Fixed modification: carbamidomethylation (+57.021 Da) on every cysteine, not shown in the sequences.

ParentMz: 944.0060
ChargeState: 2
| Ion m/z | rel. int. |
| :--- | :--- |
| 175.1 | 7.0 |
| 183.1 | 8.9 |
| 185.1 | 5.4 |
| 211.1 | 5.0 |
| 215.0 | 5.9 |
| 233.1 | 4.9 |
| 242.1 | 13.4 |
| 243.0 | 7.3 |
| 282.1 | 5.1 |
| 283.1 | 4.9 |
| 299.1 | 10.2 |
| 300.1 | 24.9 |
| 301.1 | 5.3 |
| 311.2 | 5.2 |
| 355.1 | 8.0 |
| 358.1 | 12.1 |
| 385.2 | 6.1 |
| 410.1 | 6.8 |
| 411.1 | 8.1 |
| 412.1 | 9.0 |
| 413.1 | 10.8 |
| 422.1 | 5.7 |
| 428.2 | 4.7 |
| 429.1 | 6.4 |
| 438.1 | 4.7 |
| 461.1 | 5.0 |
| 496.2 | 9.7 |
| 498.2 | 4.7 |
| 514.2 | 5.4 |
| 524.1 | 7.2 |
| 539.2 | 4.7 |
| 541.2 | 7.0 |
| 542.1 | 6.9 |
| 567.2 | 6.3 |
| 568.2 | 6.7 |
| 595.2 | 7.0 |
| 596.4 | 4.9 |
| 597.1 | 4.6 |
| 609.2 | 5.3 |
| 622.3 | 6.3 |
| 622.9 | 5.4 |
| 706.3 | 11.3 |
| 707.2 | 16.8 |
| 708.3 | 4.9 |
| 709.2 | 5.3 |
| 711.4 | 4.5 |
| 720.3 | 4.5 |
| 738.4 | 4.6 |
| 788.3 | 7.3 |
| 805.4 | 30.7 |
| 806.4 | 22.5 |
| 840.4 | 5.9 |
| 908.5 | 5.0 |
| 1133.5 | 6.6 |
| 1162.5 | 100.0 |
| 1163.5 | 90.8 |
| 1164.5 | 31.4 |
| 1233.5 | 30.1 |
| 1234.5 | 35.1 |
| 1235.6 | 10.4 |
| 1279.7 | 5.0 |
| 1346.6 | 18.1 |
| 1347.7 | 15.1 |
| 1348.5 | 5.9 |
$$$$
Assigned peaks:
1162.5  y10
1163.5  y10 isotope
805.4  y7
1233.5  y11
300.1  b3
1346.6  y12
707.2  b7-H2O
1347.7  y12 isotope
413.1  b4
788.3  y7-NH3
243.0  b2
524.1  b5-NH3
175.1  y1
595.2  y5
541.2  b5
385.2  a4
215.0  a2
282.1  b3-H2O
Best hit: LEGLQLAPMEPISYVAR - confident, 99%
Mods: none | Calculated mass: 1885.9972 Da | Share of listed intensity explained: 52% | Cleavages seen: 9 of 16 | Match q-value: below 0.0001 | Protein: Peptidase S9, prolyl oligopeptidase active site region (Tery_2052, Q113N1) | Position in protein: 350-366 | Organism: Trichodesmium erythraeum | Measured neutral mass: 1885.997 Da

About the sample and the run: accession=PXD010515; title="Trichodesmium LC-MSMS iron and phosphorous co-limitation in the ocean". Organism of origin: Trichodesmium erythraeum IMS101. Sample details: strain: IMS101. Protease for the digest: trypsin. Data acquired on Orbitrap Fusion. Low-resolution MS/MS; allow 0.5 m/z on fragment masses.